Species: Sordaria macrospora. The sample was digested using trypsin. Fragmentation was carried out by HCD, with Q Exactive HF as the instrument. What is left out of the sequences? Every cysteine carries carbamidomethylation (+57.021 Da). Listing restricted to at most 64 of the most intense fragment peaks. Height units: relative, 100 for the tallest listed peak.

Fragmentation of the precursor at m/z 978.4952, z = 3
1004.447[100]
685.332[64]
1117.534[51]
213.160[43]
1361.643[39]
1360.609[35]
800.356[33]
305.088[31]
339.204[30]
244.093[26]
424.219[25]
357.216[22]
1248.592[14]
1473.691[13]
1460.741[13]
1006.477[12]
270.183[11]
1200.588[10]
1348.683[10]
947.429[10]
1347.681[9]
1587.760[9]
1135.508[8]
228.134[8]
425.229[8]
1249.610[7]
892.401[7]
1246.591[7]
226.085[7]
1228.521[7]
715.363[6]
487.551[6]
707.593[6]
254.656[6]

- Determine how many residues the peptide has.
  The peptide has 27 residues.

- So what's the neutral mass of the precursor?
  The value is 2932.464 Da, the product of (m/z − 1.00728) and 3.

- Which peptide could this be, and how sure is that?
  VIGSVGSDEKLDFIINELGFDGGFNYK (firm)

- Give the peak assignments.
  y3: 424.219
y6: 685.332
y7: 800.356
y8: 947.429
y9: 1004.447
y10: 1117.534
y11: 1246.591
y12: 1360.609
y13: 1473.691
b2: 213.160
b3: 270.183
b4: 357.216
b8: 715.363
b13: 1347.681
b14: 1460.741
b4-18: 339.204
int(IN): 228.134
int(NE): 244.093
b13 iso1: 1348.683

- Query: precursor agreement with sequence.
  By calculation the m/z is 978.4904, which means an error of +4.9 ppm.

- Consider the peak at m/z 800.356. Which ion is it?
  m/z 800.356 is y7: the last 7 residues (DGGFNYK), charge 1+.